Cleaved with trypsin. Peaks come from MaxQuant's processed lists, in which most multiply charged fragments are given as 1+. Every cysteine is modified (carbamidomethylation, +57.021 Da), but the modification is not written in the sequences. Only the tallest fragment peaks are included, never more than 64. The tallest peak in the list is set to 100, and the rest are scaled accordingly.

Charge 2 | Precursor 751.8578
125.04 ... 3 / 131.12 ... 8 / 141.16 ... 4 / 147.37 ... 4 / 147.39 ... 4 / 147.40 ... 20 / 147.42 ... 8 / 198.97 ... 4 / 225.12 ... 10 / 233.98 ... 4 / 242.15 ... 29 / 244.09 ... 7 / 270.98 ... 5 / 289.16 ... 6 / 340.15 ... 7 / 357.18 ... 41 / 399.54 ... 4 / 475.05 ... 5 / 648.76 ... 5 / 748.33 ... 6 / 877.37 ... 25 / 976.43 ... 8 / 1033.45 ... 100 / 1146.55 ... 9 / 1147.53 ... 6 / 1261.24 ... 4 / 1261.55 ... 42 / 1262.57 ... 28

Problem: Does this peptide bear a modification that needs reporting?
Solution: No modifications to list.

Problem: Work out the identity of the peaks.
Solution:
m/z 289.16: y2
m/z 748.33: y6
m/z 877.37: y7
m/z 976.43: y8
m/z 1033.45: y9
m/z 1146.55: y10
m/z 1261.55: y11
m/z 242.15: b2
m/z 357.18: b3
m/z 225.12: b2-NH3
m/z 340.15: b3-NH3
m/z 244.09: int QD

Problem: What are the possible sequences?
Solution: LQDIGVENSEENR, probability 99%

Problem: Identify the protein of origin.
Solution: Fructose-bisphosphate aldolase (LOC113493218, A0A7E5VF44, Trichoplusia ni), residues 72 to 84.

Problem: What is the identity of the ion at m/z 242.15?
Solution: m/z 242.15 is b2: the first 2 residues (LQ), charge 1+.